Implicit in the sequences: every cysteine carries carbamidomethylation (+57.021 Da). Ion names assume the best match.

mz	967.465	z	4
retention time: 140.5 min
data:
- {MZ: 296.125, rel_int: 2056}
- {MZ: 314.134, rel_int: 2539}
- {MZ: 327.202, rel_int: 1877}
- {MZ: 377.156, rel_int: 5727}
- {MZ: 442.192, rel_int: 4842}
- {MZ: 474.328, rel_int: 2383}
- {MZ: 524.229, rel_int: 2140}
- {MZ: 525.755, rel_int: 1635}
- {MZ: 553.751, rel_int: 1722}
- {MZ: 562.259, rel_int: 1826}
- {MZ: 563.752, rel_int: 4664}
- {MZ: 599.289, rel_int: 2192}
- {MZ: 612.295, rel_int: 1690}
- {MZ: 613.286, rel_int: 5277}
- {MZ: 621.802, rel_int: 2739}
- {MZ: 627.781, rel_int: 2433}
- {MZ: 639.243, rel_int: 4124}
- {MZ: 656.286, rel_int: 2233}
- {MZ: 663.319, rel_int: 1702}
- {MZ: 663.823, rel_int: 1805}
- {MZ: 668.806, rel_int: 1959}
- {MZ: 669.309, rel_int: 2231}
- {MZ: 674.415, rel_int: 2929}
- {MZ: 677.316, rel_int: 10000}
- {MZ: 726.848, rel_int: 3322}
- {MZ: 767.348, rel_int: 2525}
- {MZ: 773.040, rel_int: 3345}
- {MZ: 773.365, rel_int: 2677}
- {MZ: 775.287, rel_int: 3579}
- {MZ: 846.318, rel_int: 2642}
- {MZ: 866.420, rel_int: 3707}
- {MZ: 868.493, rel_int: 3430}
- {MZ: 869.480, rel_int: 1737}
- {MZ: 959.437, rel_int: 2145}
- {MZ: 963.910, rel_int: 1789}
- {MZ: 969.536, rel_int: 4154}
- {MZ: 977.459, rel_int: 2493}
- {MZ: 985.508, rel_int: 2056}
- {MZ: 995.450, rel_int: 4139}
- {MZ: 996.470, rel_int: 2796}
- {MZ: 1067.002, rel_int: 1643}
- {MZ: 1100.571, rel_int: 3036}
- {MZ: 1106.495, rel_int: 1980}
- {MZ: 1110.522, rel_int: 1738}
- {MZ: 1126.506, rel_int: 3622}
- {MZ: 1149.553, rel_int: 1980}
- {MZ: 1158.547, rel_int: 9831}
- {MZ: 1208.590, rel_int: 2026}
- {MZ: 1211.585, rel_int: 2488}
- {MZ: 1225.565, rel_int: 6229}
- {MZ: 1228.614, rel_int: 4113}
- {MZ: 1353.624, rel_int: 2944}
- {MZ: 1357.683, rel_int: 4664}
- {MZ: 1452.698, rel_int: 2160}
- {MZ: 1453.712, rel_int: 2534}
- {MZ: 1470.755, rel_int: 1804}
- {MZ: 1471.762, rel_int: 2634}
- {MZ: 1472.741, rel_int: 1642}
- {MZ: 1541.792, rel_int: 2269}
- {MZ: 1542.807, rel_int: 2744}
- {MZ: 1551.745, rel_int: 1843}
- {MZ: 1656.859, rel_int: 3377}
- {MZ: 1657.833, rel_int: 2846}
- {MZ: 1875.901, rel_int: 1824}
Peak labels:
y4 474.328
y6 +AE 674.415
y8 +GH 868.493
y9 +T 969.536
y10 +M 1100.571
y11 +Q 1228.614
y12 +E 1357.683
y13 +L 1470.755
y14 +A 1541.792
y21++ 1158.547
b3 +[Gln->pyro-Glu]-QHQ 377.156
b4 +F 524.229
b5 +D 639.243
b6 +K 767.348
b7 +V 866.420
b8 +E 995.450
b9 +M 1126.506
b9++ 563.752
b10 +V 1225.565
b10++ 613.286
b11 +Q 1353.624
b11++ 677.316
b12 +V 1452.698
b12++ 726.848
b13 +V 1551.745
y11-NH3 1211.585
y13-NH3 1453.712
y21-H2O++ 1149.553
b8-H2O 977.459
b11-NH3++ 668.806
PSE-H2O internal 296.125
PSE internal 314.134
VQV internal 327.202
PSEQ internal 442.192
b11-NH3++ iso1 669.309
y13 iso1 1471.762
y14 iso1 1542.807
Proposed sequence: [Gln->pyro-Glu]-QHQFDKVEMVQVVPSEQSMDALEQMTGHAETILK
Conf.: very high, 99%
Calculated monoisotopic mass: 3865.8325 Da | Intensity explained: 69% | Backbone bonds with an ion: 20 of 33 | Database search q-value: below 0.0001 | Species: Cupriavidus metallidurans | Measured neutral mass: 3865.831 Da | Residues whose order the peaks leave open: Q1-Q3, P14-D20, G27-H28, A29-E30, T31-K34

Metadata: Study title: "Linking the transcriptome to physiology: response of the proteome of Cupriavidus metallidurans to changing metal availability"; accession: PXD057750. The biological source of the sample is Cupriavidus metallidurans CH34. Sample details: medium: Tris-buffered mineral salt medium with sodium gluconate. The digest was prepared with trypsin. The fragmentation method was HCD, and the measurements were made on Orbitrap Exploris 480.